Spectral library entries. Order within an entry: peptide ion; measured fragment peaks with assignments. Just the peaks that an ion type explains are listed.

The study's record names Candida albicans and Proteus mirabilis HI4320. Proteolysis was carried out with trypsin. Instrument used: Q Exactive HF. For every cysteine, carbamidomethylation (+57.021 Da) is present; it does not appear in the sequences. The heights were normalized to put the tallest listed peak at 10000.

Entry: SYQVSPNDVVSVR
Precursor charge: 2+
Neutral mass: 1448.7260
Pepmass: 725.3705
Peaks
m/z = 1199.630 | abundance = 671 | id = y11; m/z = 1071.584 | abundance = 3672 | id = y10; m/z = 972.510 | abundance = 8193 | id = y9; m/z = 955.488 | abundance = 453 | id = y9-NH3; m/z = 885.479 | abundance = 6689 | id = y8; m/z = 788.419 | abundance = 661 | id = y7; m/z = 674.375 | abundance = 612 | id = y6; m/z = 559.358 | abundance = 4055 | id = y5; m/z = 478.228 | abundance = 360 | id = b4; m/z = 460.287 | abundance = 1326 | id = y4
m/z = 426.196 | abundance = 1031 | id = internal PNDV; m/z = 398.205 | abundance = 380 | id = internal VSPN; m/z = 379.161 | abundance = 3274 | id = b3; m/z = 361.221 | abundance = 1451 | id = y3; m/z = 344.190 | abundance = 450 | id = y3-NH3; m/z = 327.130 | abundance = 1371 | id = internal PND; m/z = 315.168 | abundance = 408 | id = internal QVS; m/z = 297.155 | abundance = 1055 | id = internal QVS-H2O; m/z = 292.129 | abundance = 1184 | id = internal YQ; m/z = 251.103 | abundance = 2817 | id = b2
m/z = 228.134 | abundance = 1105 | id = internal QV; m/z = 223.108 | abundance = 10000 | id = a2; m/z = 212.101 | abundance = 511 | id = internal PN; m/z = 200.140 | abundance = 1394 | id = internal QV-CO; m/z = 187.108 | abundance = 671 | id = internal VS; m/z = 175.119 | abundance = 2358 | id = y1; m/z = 136.076 | abundance = 3713 | id = imm. Y
END
Assignment confidence: 0.99

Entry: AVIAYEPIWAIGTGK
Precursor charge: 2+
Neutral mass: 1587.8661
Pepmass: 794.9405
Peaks
m/z = 1305.681 | abundance = 1021 | id = y12; m/z = 1234.646 | abundance = 1120 | id = y11; m/z = 1071.584 | abundance = 1317 | id = y10; m/z = 1053.573 | abundance = 688 | id = y10-H2O; m/z = 942.540 | abundance = 7573 | id = y9; m/z = 924.531 | abundance = 952 | id = y9-H2O; m/z = 845.480 | abundance = 696 | id = y8; m/z = 732.404 | abundance = 5596 | id = y7; m/z = 714.398 | abundance = 682 | id = y7-H2O; m/z = 638.366 | abundance = 718 | id = internal PIWAIG
m/z = 581.345 | abundance = 1965 | id = internal PIWAI; m/z = 546.325 | abundance = 4944 | id = y6; m/z = 503.249 | abundance = 641 | id = internal YEPI; m/z = 475.288 | abundance = 6475 | id = y5; m/z = 468.260 | abundance = 9990 | id = internal PIWA; m/z = 457.279 | abundance = 872 | id = y5-H2O; m/z = 397.224 | abundance = 4189 | id = internal PIW; m/z = 390.166 | abundance = 787 | id = internal YEP; m/z = 371.207 | abundance = 1282 | id = internal IWA; m/z = 364.150 | abundance = 2020 | id = internal AYE
m/z = 362.203 | abundance = 6685 | id = y4; m/z = 355.234 | abundance = 3457 | id = b4; m/z = 348.192 | abundance = 1597 | id = internal IAY; m/z = 344.194 | abundance = 1427 | id = y4-H2O; m/z = 327.239 | abundance = 1021 | id = a4; m/z = 305.181 | abundance = 1471 | id = y3; m/z = 293.113 | abundance = 2537 | id = internal YE; m/z = 284.197 | abundance = 9365 | id = b3; m/z = 265.119 | abundance = 935 | id = internal YE-CO; m/z = 258.124 | abundance = 1685 | id = internal WA
m/z = 242.151 | abundance = 612 | id = internal AIG; m/z = 235.108 | abundance = 2898 | id = internal AY; m/z = 211.144 | abundance = 2866 | id = internal PI; m/z = 207.113 | abundance = 3145 | id = internal AY-CO; m/z = 204.134 | abundance = 2263 | id = y2; m/z = 185.128 | abundance = 2666 | id = internal IA; m/z = 183.149 | abundance = 3708 | id = internal PI-CO; m/z = 171.113 | abundance = 10000 | id = b2; m/z = 159.091 | abundance = 2091 | id = imm. W; m/z = 157.134 | abundance = 1603 | id = internal IA-CO
m/z = 147.113 | abundance = 609 | id = y1; m/z = 143.118 | abundance = 8447 | id = a2; m/z = 136.076 | abundance = 6743 | id = imm. Y; m/z = 129.102 | abundance = 895 | id = y1-H2O
END
Assignment confidence: 0.99

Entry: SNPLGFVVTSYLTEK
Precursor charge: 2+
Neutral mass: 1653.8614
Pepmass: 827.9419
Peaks
m/z = 1243.658 | abundance = 3259 | id = y11; m/z = 1039.570 | abundance = 2488 | id = y9; m/z = 940.498 | abundance = 3565 | id = y8; m/z = 841.430 | abundance = 4293 | id = y7; m/z = 740.388 | abundance = 2387 | id = y6; m/z = 653.350 | abundance = 1983 | id = y5; m/z = 490.291 | abundance = 2529 | id = y4; m/z = 452.217 | abundance = 2138 | id = b5-NH3; m/z = 415.234 | abundance = 2923 | id = internal PLGF; m/z = 395.194 | abundance = 908 | id = b4-NH3
m/z = 377.204 | abundance = 4272 | id = y3; m/z = 352.154 | abundance = 1251 | id = internal TSY; m/z = 334.139 | abundance = 911 | id = internal TSY-H2O; m/z = 304.167 | abundance = 1684 | id = internal GFV; m/z = 299.135 | abundance = 2882 | id = b3; m/z = 282.109 | abundance = 1154 | id = b3-NH3; m/z = 271.141 | abundance = 1184 | id = a3; m/z = 268.165 | abundance = 6134 | id = internal PLG; m/z = 258.145 | abundance = 1598 | id = y2-H2O; m/z = 202.082 | abundance = 10000 | id = b2
m/z = 185.056 | abundance = 1415 | id = b2-NH3; m/z = 147.113 | abundance = 1456 | id = y1; m/z = 136.076 | abundance = 6441 | id = imm. Y; m/z = 130.086 | abundance = 1011 | id = y1-NH3; m/z = 129.102 | abundance = 6735 | id = y1-H2O; m/z = 120.081 | abundance = 7384 | id = imm. F
END
Assignment confidence: 0.99